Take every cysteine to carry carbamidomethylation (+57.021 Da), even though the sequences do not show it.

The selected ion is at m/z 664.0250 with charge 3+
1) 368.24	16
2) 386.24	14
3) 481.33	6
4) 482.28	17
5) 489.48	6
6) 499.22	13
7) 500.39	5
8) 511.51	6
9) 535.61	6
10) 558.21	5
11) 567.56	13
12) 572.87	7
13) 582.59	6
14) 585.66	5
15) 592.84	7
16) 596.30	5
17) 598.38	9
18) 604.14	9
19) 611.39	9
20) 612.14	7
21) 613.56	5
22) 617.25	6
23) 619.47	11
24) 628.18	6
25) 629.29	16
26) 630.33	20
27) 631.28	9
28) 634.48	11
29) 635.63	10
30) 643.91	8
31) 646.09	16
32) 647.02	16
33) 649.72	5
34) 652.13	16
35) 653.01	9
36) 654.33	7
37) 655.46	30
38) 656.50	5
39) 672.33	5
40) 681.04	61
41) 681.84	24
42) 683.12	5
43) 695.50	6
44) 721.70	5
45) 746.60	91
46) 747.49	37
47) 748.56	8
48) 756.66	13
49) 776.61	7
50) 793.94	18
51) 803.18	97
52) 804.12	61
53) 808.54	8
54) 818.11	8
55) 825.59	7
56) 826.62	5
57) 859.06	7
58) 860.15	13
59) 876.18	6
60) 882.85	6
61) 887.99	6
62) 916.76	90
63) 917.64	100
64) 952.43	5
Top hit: SAGGLLMGAVLNMRPDLFK
Conf.: confident, 99%
Lower-ranked matches: none
Chemical formula: C88H148N24O24S2 | Theoretical neutral mass: 1989.0540 Da | Mass error: -0.4 ppm | Share of listed intensity explained: 42% | Cleavages seen: 7 of 18 | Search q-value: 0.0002 | Protein: Prolyl endopeptidase (KP509_28G031500, A0A8T2RCL4) | Species: Ceratopteris richardii | Residues whose order the peaks leave open: S1-A2, G4-L5, G8-V10, L11-R14, P15-K19
Peak labels:
1) 368.24	16 b5-H2O
2) 386.24	14 b5
3) 481.33	6 b6-H2O
4) 482.28	17 ?
5) 489.48	6 ?
6) 499.22	13 b6
7) 500.39	5 b6 isotope
8) 511.51	6 ?
9) 535.61	6 ?
10) 558.21	5 ?
11) 567.56	13 y9^2
12) 572.87	7 ?
13) 582.59	6 ?
14) 585.66	5 ?
15) 592.84	7 ?
16) 596.30	5 ?
17) 598.38	9 ?
18) 604.14	9 ?
19) 611.39	9 ?
20) 612.14	7 ?
21) 613.56	5 ?
22) 617.25	6 ?
23) 619.47	11 y5
24) 628.18	6 ?
25) 629.29	16 ?
26) 630.33	20 b7
27) 631.28	9 b7 isotope
28) 634.48	11 ?
29) 635.63	10 ?
30) 643.91	8 ?
31) 646.09	16 ?
32) 647.02	16 ?
33) 649.72	5 ?
34) 652.13	16 ?
35) 653.01	9 ?
36) 654.33	7 ?
37) 655.46	30 ?
38) 656.50	5 ?
39) 672.33	5 ?
40) 681.04	61 y12^2
41) 681.84	24 ?
42) 683.12	5 ?
43) 695.50	6 ?
44) 721.70	5 ?
45) 746.60	91 y13^2
46) 747.49	37 ?
47) 748.56	8 ?
48) 756.66	13 ?
49) 776.61	7 ?
50) 793.94	18 ?
51) 803.18	97 y14^2
52) 804.12	61 ?
53) 808.54	8 ?
54) 818.11	8 ?
55) 825.59	7 ?
56) 826.62	5 ?
57) 859.06	7 ?
58) 860.15	13 ?
59) 876.18	6 ?
60) 882.85	6 ?
61) 887.99	6 y16^2
62) 916.76	90 y17^2
63) 917.64	100 ?
64) 952.43	5 ?

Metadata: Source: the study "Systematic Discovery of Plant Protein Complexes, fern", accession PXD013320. Sampled organism(s): Ceratopteris richardii. The proteins had been digested by trypsin. Spectra from Orbitrap Fusion. Fragment tolerance: 0.5 m/z.